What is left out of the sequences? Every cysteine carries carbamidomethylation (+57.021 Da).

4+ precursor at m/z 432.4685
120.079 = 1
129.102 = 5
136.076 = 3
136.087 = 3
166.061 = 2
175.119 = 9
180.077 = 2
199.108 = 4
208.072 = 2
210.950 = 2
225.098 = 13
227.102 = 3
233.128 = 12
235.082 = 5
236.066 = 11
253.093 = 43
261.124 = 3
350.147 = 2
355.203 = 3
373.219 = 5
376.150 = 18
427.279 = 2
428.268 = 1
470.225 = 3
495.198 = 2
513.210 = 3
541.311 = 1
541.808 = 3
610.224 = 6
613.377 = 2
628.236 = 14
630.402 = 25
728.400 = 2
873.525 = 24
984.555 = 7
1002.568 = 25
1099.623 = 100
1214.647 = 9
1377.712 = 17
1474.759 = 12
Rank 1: DHPYDPEKDSVLRR
Estimated confidence: firm
PTMs: none
Bonds covered: 9 of 13
Organism: Sordaria macrospora
Order not shown by the fragments: D1-H2, S10-R13
Ions assigned: [(136.076, "imm(Y)"), (175.119, "y1"), (199.108, "int(PE-CO)"), (225.098, "a2"), (227.102, "int(PE)"), (233.128, "int(PY-CO)"), (235.082, "b2-H2O"), (253.093, "b2"), (261.124, "int(PY)"), (350.147, "b3"), (373.219, "y6²⁺"), (376.150, "int(PYD)"), (427.279, "y3-NH3"), (470.225, "int(DPEK)"), (495.198, "b4-H2O"), (513.210, "b4"), (541.311, "y9-H2O²⁺"), (610.224, "b5-H2O"), (613.377, "y5-NH3"), (628.236, "b5"), (630.402, "y5"), (728.400, "y6-NH3"), (873.525, "y7"), (984.555, "y8-H2O"), (1002.568, "y8"), (1099.623, "y9"), (1214.647, "y10"), (1377.712, "y11"), (1474.759, "y12")]

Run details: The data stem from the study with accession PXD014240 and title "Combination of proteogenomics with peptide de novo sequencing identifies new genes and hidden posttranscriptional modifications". Taxonomy: Sordaria macrospora. Sample conditions: strain: R19027 (wild type); genotype: wild type; genome: PRJNA391581; material: mycelium; time: 7 days; medium: BMM liquid medium; method: trypsin digestion, pH 8. Proteolytic enzyme: trypsin.